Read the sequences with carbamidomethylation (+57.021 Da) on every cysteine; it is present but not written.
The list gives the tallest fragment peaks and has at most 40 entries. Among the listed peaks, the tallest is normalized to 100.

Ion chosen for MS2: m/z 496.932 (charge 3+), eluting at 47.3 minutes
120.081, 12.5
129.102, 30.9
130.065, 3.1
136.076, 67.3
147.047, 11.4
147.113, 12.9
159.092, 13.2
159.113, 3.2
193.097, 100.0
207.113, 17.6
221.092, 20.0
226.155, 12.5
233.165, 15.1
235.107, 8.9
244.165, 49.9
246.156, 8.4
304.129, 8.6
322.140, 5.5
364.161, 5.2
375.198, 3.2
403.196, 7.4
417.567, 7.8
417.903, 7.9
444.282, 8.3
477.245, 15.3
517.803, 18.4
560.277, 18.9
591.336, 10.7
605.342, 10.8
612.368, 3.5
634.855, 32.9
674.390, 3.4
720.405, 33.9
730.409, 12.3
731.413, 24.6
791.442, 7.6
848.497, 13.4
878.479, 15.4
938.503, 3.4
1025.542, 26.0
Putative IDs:
1. GYSFSVKPEHLPK: 99%
Chemical formula: C70H105N17O19
Intensity explained: 70%
Backbone bonds with an ion: 7 of 12
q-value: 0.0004
Annotated peaks: 193.097 = a2, 136.076 = Imm-Y, 244.165 = y2, 720.405 = y6, 634.855 = y11²⁺, 129.102 = y1-H2O, 221.092 = b2, 517.803 = y9²⁺, 207.113 = int(SF-CO), 477.245 = int(PEHL), 848.497 = y7, 147.113 = y1, 120.081 = Imm-F, 226.155 = y2-H2O, 605.342 = y5-H2O, 591.336 = y10²⁺, 235.107 = int(SF), 304.129 = int(SFS-H2O), 322.140 = int(SFS), 364.161 = int(PEH)

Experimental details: Digest: trypsin. Measured on Q Exactive (HCD).